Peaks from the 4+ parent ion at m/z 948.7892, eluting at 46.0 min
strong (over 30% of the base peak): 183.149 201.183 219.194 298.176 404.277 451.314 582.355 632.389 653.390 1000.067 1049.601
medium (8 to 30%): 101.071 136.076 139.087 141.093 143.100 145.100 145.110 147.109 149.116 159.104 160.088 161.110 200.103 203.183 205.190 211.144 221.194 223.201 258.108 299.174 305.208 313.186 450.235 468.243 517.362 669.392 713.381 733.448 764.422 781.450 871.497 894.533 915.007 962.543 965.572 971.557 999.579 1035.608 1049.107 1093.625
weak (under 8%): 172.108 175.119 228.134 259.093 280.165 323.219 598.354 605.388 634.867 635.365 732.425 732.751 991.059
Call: (+304.21)-VLN(+0.98)GLK(+304.21)ETYNSLGVP(+15.99)ISSTVQ(+0.98)AIQAMK(+304.21)
Confidence in the match: good, 95%
Formula: C147[13C]21H283N40[15N]3O52S
Precursor mass error: +3.1 ppm
Intensity explained: 46%
Protein: Allophycocyanin beta subunit (apcB, B0JRU8)
Residues: 108-134
Neutral mass: 3791.128 Da
Order not shown by the fragments: G4-N10, P15-Q21
Peak identities:
451.314 → y1
582.355 → y2
653.390 → y3
781.450 → y4
894.533 → y5
965.572 → y6
404.277 → b1
517.362 → b2
632.389 → b3
871.497 → b10^2+
915.007 → b11^2+
971.557 → b12^2+
1000.067 → b13^2+
1049.601 → b14^2+
764.422 → y4-NH3
962.543 → b12-H2O^2+
991.059 → b13-H2O^2+
172.108 → int(QA-CO)
200.103 → int(QA)
313.186 → int(AIQ)
101.071 → immonium Q
136.076 → immonium Y

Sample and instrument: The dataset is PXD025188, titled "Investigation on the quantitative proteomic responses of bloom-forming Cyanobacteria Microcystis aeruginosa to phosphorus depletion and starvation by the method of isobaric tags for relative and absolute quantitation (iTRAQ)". Source species: Microcystis aeruginosa. Experimental condition: strain: FACHB-905; material: cells; medium: BG-11 with varied phosphorus; time: 7 days; mixed conditions: phosphorus 5.4 mg/L (2 replicates), 0.054 mg/L (3 replicates), 0 mg/L (3 replicates); fraction: SCX fraction 9. Proteins were subjected to digestion with trypsin. Acquisition details: instrument Q Exactive HF, fragmentation HCD.